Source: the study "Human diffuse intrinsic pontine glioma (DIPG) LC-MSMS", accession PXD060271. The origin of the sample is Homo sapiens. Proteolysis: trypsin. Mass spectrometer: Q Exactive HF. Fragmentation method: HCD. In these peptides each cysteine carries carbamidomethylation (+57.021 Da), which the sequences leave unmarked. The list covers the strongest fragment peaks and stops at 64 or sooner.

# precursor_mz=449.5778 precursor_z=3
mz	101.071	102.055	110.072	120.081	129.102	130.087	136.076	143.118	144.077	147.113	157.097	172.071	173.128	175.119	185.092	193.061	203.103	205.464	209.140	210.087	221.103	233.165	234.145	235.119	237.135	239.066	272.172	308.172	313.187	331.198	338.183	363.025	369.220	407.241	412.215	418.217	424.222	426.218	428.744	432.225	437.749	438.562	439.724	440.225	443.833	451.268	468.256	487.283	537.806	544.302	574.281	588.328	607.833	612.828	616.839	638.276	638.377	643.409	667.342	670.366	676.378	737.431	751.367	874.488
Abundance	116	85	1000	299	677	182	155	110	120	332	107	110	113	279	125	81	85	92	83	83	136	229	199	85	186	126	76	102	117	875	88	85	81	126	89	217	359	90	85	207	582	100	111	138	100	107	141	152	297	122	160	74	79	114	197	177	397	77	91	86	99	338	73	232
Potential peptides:
* NGTTVHVGIHPSK | firm, 99%
Monoisotopic mass: 1345.7102 Da
Backbone bonds with an ion: 10 of 12
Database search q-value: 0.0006
Peptide ends: one end was not made by the enzyme
Stretches of unproven order: V7-I9
Peak identities:
| m/z | ion |
|---|---|
| 147.113 | y1 +K |
| 234.145 | y2 +S |
| 331.198 | y3 +P |
| 468.256 | y4 +H |
| 737.431 | y7 +VGI |
| 369.220 | y7²⁺ |
| 874.488 | y8 +H |
| 437.749 | y8²⁺ |
| 487.283 | y9²⁺ +V |
| 537.806 | y10²⁺ +T |
| 588.328 | y11²⁺ +T |
| 616.839 | y12²⁺ +G |
| 172.071 | b2 +NG |
| 129.102 | y1-H2O |
| 130.087 | y1-NH3 |
| 313.187 | y3-H2O |
| 157.097 | y3-H2O²⁺ |
| 428.744 | y8-H2O²⁺ |
| 607.833 | y12-H2O²⁺ |
| 144.077 | a2 |
| 185.092 | int PS |
| 203.103 | int TT |
| 209.140 | int VH-CO |
| 235.119 | int HP |
| 237.135 | int VH |
| 308.172 | int GIH |
| 338.183 | int TVH |
| 407.241 | int HVGI |
| 110.072 | immonium H |